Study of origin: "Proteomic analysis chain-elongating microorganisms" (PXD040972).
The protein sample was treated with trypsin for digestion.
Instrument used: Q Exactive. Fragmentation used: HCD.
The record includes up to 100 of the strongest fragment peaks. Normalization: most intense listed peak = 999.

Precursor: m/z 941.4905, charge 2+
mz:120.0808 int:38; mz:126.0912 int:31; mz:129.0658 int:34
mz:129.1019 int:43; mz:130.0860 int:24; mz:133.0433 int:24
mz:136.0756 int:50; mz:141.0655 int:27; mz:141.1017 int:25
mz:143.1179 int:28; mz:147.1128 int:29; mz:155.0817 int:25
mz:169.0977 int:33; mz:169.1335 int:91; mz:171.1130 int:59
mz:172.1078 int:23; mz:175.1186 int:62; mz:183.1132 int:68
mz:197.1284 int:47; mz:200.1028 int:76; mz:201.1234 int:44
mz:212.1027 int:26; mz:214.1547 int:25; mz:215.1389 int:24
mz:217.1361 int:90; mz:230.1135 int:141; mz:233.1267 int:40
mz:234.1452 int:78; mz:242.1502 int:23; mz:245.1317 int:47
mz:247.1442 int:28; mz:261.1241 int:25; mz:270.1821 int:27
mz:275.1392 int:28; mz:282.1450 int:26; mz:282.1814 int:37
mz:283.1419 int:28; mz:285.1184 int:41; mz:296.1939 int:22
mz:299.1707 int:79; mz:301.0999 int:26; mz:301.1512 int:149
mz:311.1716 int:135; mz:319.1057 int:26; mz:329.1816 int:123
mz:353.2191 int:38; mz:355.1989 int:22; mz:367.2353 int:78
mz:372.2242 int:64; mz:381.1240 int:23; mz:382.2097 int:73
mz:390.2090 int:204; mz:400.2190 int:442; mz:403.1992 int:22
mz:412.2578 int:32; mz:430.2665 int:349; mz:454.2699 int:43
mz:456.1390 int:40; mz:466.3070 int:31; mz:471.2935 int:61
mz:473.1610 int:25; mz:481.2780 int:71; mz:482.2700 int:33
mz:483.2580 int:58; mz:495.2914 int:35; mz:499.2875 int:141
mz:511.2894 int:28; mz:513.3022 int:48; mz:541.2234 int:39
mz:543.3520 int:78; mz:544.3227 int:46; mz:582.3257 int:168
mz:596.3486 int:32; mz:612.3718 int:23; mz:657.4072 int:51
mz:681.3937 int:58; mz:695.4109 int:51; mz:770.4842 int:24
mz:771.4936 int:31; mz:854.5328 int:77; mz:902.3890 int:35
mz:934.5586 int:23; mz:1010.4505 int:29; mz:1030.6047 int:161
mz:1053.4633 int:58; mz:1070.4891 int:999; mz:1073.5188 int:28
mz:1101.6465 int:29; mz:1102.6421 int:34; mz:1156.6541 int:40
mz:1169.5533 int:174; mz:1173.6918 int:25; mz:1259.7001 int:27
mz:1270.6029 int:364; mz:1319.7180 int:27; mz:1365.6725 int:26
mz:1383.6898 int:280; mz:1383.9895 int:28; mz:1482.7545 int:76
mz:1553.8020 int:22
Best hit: VTQAVITVPAYFSDSQR
Match confidence: 0.99
Competing matches: none
Backbone bonds with an ion: 9 of 16
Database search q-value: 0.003
Neutral mass: 1880.966 Da
Residues the ladder does not order: V1-T2, P9-D14, S15-Q16
Fragment assignments:
- 1070.4891: y9
- 400.2190: b4
- 1270.6029: y11
- 1383.6898: y12
- 390.2090: y3
- 1169.5533: y10
- 301.1512: TQA internal
- 230.1135: TQ internal
- 499.2875: b5
- 311.1716: b3-18
- 329.1816: b3
- 169.1335: VP-28 internal
- 299.1707: QAV internal
- 200.1028: QA internal
- 1482.7545: y13
- 382.2097: b4-18
- 481.2780: b5-18
- 183.1132: b2-18
- 372.2242: a4
- 175.1186: y1
- 471.2935: a5
- 171.1130: AV internal
- 1053.4633: y9-17
- 695.4109: b7-18
- 136.0756: imm Y
- 197.1284: VP internal
- 201.1234: b2
- 120.0808: imm F
- 169.0977: PA internal
- 412.2578: QAVI internal
- 143.1179: AV-28 internal
- 283.1419: TQA-18 internal
- 1365.6725: y12-18
- 212.1027: TQ-18 internal
- 141.1017: PA-28 internal
- 215.1389: IT internal
- 612.3718: b6
- 172.1078: QA-28 internal
- 1553.8020: y14